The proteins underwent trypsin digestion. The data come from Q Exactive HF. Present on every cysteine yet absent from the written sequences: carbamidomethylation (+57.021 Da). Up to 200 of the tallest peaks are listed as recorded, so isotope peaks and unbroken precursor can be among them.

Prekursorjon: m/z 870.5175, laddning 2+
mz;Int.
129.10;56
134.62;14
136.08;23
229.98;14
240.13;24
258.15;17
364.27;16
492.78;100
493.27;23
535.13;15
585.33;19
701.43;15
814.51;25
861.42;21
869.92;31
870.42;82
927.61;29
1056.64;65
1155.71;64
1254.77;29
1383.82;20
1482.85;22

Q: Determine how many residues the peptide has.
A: It contains 15 residues.

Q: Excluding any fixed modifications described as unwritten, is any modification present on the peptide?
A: No, nothing to report.

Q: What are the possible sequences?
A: KEVEVVEIIQATIIR
Conf.: 0.99

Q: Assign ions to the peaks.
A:
y6 701.43
y7 814.51
y8 927.61
y9 1056.64
y10 1155.71
y11 1254.77
y12 1383.82
b2 258.15
b5 585.33
b2-H2O 240.13

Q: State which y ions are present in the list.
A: y6, y7, y8, y9, y10, y11 and y12.

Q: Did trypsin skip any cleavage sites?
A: 1 missed, following K1.

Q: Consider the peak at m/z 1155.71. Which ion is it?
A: m/z 1155.71, ion y10, the last 10 residues (VEIIQATIIR), charge 1+.

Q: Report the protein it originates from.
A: Major vault protein (MVP, Q14764), residues 155 to 169.